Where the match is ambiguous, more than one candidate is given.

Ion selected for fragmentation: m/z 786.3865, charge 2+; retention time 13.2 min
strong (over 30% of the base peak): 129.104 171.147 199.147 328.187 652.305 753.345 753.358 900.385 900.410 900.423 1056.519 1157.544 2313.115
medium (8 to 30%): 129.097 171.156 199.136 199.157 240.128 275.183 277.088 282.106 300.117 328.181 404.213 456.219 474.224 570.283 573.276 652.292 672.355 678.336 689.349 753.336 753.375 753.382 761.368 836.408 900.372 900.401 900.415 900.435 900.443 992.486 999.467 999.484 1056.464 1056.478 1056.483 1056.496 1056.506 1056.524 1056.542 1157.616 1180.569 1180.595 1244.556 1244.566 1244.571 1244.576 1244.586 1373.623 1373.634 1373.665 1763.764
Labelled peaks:
171.15,a2
199.15,b2
328.19,b3
404.21,y4
570.28,y11-H2O²⁺
652.29,y6
672.36,b7
689.35,y7-CH4SO
753.35,y7
836.41,y8-CH4SO
900.42,y8
999.48,y9
1056.51,y10
1157.54,y11
1180.60,y12-CH4SO
1244.59,y12
1373.62,y13
Candidate sequences:
- VVESTGVFTTM(ox)EKAG 99%
Modifications: oxidation on M11
Chemical formula: C67H110N16O25S
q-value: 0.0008
Source protein: Glyceraldehyde-3-phosphate dehydrogenase (GAPDH, P04406)
Position in protein: 95-109
Species: Homo sapiens
Precursor neutral mass: 1570.758 Da

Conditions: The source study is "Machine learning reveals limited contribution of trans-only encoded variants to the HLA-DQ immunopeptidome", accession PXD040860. Species: Homo sapiens. Sample details: run type: fraction series; strain: IHW09031; material: HLA-homozygous B lymphoblastoid cells; medium: RPMI with 15% fetal bovine serum and sodium pyruvate; extract: HLA-DQ-bound peptides (SPVL3 antibody affinity eluate); fraction: RP-HPLC fraction 21. No enzymatic digestion preceded the measurement of these peptides. The mass spectrometer used for acquisition was TripleTOF 5600.